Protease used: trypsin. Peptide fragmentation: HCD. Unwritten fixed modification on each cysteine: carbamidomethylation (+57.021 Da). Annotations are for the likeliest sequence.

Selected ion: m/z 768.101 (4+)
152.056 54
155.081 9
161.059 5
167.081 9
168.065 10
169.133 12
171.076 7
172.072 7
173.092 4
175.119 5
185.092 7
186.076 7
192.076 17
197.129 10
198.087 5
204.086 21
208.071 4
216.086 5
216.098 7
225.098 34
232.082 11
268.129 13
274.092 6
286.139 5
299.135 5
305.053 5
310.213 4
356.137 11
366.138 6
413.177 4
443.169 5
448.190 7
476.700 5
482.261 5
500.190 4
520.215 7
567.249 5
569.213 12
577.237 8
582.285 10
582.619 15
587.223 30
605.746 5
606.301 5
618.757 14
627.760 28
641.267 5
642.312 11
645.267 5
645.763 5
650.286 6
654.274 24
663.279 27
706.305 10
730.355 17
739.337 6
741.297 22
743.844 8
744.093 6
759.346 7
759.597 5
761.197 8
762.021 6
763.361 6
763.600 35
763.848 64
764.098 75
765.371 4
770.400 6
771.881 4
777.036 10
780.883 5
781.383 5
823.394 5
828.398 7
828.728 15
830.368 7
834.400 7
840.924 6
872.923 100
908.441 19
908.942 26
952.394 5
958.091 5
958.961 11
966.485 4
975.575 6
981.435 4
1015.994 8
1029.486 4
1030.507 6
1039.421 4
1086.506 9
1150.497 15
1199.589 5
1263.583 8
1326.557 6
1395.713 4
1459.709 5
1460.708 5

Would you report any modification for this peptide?
Yes. To be listed: oxidation on M29.

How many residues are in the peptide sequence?
Residue count: 32.

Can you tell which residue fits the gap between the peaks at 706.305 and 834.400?
A difference of 128.095 is observed; it matches lysine (K), residue mass 128.095.

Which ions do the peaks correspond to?
155.081: int. PG; 167.081: int. SP-H2O; 169.133: int. PV-CO; 173.092: int. TA; 185.092: int. SP; 197.129: int. PV; 198.087: int. NT-H2O; 216.098: int. NT; 225.098: b2; 268.129: int. PST-H2O; 286.139: int. PST; 299.135: int. GSPG; 310.213: int. PVI; 356.137: b3; 413.177: int. PGGSN; 443.169: b4; 448.190: b10++; 476.700: b11++; 482.261: int. PSTPV; 500.190: b5; 520.215: b12++; 567.249: y11-NH3++; 569.213: b6-H2O; 577.237: b13++; 582.285: y17+++; 582.619: y17+++ M+1; 587.223: b6; 618.757: b14-H2O++; 627.760: b14++; 642.312: y6-CH4SO; 654.274: b15-H2O++; 663.279: b15++; 706.305: y6; 730.355: y14++; 741.297: b8; 763.600: parent-H2O++++; 763.848: parent-NH3++++; 764.098: parent-NH3++++ M+1; 770.400: y7-CH4SO; 771.881: y15-H2O++; 777.036: y24+++; 780.883: y15++; 781.383: y15++ M+1; 828.398: y26+++; 828.728: y26+++ M+1; 834.400: y7; 840.924: y17-CH4SO++; 872.923: y17++; 908.441: y18++; 908.942: y18++ M+1; 952.394: b11; 958.961: y19++; 1015.994: y20++; 1029.486: y10-CH4SO; 1039.421: b12; 1086.506: y11-CH4SO; 1150.497: y11; 1199.589: y12-CH4SO; 1263.583: y12; 1395.713: y14-CH4SO; 1459.709: y14; 1460.708: y14 M+1

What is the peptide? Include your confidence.
SHMSGSPGPGGSNTAPSTPVIGGSDKPGM(ox)EEK
Estimated probability: 98%

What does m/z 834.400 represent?
m/z 834.400 = y7; the last 7 residues (KPGMEEK), charge 1+.

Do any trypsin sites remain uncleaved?
It has none.

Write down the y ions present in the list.
y6, y7, y11, y12, y14, y15, y17, y18, y19, y20, y24 and y26.